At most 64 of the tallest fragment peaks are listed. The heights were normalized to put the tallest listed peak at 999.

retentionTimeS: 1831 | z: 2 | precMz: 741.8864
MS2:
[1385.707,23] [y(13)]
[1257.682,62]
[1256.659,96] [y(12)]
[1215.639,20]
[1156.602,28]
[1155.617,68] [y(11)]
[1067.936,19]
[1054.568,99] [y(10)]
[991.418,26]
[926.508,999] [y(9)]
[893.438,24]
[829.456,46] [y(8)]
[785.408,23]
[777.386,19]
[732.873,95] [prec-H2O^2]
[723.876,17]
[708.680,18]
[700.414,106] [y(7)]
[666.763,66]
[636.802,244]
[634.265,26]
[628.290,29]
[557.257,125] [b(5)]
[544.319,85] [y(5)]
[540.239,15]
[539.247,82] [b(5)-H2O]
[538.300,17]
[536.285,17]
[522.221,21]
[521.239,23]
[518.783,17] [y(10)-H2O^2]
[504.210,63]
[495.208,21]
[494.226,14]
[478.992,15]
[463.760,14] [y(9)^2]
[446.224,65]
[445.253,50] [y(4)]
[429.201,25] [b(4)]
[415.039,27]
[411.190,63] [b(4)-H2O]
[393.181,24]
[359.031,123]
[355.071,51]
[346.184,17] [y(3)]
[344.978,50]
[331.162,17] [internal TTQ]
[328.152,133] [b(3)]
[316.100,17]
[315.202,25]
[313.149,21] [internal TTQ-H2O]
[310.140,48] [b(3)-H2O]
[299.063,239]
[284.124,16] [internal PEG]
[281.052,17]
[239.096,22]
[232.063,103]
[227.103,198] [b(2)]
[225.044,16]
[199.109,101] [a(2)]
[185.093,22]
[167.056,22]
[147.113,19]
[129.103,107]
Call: PETTQPEGVVVNGR
How sure: 0.99
Calculated monoisotopic mass: 1481.7474 Da
Error: +7.3 ppm
Explained intensity: 59%
Cleavages seen: 10 of 13
Species: Homo sapiens
Observed mass: 1481.758 Da
Order taken from the database: G8-V9, N12-R14

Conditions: This sample is of Homo sapiens origin. Fragmentation: HCD.